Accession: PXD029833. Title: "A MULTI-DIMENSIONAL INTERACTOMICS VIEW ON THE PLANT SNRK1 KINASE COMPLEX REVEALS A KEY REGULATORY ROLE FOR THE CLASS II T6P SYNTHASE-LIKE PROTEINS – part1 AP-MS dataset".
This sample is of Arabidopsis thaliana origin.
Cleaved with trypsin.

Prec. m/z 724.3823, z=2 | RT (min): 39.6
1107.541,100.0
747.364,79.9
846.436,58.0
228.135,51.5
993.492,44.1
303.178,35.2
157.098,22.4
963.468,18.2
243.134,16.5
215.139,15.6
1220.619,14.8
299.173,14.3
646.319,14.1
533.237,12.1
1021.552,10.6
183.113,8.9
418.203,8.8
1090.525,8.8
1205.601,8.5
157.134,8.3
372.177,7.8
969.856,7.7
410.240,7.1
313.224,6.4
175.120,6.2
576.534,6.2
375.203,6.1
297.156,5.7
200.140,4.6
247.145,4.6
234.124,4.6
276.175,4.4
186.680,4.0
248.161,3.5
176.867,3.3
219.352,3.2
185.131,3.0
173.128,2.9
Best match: GVAINFVTLDDQR, 0.99
Modified residues: none
Precursor mass error: +2.3 ppm
Measured neutral mass: 1446.750 Da
Ions assigned:
y1 175.120
y2 303.178
y3 418.203
y4 533.237
y5 646.319
y6 747.364
y7 846.436
y8 993.492
y9 1107.541
y10 1220.619
b2 157.098
b3 228.135
y9-NH3 1090.525
a3 200.140
internal AI-CO 157.134
internal AI 185.131
internal TL 215.139
internal FV 247.145
internal AIN 299.173
internal INF 375.203